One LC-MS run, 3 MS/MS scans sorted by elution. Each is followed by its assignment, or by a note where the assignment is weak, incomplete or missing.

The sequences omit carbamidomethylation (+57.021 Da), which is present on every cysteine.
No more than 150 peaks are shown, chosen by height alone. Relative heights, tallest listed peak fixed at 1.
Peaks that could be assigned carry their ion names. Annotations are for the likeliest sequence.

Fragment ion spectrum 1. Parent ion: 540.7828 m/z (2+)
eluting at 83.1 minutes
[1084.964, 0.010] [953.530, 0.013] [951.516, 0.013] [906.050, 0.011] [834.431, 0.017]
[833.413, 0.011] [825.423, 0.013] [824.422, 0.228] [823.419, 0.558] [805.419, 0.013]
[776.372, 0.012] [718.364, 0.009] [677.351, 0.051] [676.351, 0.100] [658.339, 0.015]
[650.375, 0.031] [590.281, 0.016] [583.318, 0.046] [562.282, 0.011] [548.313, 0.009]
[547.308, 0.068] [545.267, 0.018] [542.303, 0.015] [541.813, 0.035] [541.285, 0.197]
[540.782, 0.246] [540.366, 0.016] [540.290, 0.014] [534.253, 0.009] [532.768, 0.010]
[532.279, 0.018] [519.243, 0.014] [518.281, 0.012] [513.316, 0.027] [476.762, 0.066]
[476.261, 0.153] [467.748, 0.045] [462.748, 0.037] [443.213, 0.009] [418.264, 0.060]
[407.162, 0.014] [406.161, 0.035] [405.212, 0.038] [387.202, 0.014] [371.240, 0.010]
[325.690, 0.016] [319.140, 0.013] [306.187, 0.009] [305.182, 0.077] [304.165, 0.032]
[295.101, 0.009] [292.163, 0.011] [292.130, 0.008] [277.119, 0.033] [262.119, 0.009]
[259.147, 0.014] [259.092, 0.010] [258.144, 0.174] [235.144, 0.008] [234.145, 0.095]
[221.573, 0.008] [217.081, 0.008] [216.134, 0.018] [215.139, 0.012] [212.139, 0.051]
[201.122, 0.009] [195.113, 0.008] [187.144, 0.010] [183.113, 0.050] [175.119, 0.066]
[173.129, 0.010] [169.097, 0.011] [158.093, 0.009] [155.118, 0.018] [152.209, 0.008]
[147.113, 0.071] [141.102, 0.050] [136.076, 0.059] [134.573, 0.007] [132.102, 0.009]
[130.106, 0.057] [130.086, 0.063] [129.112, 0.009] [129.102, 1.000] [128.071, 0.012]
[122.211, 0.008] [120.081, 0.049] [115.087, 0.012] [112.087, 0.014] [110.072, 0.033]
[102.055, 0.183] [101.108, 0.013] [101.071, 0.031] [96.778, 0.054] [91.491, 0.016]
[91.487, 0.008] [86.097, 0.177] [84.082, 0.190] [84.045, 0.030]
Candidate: unknown

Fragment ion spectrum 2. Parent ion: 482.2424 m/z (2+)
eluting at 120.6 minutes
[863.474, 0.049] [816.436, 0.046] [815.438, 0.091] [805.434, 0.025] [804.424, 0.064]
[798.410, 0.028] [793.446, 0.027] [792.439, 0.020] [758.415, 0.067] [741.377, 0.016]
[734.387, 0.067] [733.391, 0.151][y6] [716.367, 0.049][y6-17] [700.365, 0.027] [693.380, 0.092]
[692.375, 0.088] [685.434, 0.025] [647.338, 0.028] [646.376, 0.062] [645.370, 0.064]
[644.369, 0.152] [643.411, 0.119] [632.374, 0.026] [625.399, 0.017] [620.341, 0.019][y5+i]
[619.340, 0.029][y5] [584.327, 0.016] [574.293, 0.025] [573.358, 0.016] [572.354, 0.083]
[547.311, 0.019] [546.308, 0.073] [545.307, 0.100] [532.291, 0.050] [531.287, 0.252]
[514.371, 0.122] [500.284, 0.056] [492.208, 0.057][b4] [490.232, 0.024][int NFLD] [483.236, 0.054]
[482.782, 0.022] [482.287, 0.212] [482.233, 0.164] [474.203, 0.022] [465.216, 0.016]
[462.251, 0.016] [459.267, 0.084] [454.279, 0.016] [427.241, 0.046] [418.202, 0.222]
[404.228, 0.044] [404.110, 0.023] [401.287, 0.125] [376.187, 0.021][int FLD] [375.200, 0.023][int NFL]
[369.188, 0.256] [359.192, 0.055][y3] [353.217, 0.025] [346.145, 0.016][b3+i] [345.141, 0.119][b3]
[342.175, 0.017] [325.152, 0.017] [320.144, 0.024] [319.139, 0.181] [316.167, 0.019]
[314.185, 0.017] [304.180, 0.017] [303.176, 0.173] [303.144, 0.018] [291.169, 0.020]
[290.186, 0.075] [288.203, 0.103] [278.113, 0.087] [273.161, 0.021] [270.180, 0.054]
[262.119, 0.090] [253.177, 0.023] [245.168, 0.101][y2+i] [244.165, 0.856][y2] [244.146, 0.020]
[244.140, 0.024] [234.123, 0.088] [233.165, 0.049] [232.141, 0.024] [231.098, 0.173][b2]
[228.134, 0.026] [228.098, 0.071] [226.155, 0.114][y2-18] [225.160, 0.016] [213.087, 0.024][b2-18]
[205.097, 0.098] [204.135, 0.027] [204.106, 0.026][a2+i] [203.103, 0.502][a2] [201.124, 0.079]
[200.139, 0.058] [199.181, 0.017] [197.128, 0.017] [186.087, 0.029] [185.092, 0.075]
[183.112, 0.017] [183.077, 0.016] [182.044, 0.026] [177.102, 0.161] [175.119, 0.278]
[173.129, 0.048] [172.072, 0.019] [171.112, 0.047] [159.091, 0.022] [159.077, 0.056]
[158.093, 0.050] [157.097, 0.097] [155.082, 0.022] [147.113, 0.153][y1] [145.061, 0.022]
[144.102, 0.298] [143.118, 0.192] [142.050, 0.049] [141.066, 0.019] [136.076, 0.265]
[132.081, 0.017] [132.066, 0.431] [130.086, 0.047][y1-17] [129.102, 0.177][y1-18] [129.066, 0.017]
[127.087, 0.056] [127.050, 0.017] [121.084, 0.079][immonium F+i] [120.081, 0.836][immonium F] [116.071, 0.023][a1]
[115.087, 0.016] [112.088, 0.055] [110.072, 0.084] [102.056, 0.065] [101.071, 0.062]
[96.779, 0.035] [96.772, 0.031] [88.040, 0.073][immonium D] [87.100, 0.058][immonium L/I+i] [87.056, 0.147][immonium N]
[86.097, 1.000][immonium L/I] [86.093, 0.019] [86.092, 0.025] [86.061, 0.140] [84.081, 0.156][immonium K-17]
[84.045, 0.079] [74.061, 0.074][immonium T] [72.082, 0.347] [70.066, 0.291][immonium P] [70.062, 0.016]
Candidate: (+42.01)-TSNFLDPK, 55% or (+42.01)-TSNFIDPK, 30% or another sequence or form, 15%
Leucine and isoleucine cannot be told apart here.

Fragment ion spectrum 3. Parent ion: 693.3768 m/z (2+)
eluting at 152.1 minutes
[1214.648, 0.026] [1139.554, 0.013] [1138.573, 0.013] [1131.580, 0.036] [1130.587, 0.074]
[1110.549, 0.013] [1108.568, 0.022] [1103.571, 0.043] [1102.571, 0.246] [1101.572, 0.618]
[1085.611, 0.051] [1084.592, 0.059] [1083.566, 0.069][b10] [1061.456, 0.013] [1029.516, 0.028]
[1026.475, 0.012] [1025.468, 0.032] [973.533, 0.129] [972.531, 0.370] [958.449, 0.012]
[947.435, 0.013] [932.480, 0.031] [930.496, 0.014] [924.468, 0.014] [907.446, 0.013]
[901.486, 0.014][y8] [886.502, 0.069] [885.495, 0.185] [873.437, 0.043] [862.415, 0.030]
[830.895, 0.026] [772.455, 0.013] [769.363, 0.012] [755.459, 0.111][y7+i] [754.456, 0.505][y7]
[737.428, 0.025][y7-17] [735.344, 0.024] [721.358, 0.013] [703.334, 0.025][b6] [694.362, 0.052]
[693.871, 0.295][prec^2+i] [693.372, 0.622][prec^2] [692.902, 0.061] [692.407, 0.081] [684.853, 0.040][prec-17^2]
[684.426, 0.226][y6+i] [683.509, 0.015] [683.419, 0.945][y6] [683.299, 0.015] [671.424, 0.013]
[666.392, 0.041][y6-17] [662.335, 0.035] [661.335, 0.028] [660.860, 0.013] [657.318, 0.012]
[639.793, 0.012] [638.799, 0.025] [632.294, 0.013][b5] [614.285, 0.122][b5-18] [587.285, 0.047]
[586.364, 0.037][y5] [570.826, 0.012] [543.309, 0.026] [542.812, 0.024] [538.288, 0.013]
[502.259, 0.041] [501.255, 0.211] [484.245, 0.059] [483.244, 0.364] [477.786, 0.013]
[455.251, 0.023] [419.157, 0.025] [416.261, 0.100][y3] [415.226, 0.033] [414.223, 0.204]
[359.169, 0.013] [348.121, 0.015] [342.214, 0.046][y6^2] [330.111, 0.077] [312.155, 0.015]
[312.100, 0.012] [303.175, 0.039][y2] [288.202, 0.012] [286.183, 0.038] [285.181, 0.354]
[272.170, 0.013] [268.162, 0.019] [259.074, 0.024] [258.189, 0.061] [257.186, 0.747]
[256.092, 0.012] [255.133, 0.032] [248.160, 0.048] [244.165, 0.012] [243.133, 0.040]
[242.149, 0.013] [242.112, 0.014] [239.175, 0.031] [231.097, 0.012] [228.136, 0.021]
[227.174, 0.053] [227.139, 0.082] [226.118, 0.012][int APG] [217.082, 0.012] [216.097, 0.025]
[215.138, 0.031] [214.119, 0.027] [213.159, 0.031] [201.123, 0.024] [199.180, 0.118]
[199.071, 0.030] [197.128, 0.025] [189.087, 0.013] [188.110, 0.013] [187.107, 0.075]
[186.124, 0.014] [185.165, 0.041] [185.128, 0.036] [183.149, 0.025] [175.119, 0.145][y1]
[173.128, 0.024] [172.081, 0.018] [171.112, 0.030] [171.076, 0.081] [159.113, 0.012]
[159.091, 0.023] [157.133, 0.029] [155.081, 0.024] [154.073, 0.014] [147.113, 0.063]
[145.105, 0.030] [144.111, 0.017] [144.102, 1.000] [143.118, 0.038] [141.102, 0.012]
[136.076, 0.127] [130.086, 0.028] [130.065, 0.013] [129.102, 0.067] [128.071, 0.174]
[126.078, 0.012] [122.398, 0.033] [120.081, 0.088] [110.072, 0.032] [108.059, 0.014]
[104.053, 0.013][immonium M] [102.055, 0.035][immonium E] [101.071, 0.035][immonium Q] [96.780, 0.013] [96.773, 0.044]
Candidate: (+42.01)-LIESM(+15.99)APGIIQR, 75% or another sequence or form, 25%

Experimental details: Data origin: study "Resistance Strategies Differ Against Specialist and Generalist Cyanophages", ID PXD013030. Experimental condition: organism: Synechococcus; treatment: cyanophage infection. Protein cleavage by trypsin. Fragment spectra were generated by HCD and measured on Q Exactive.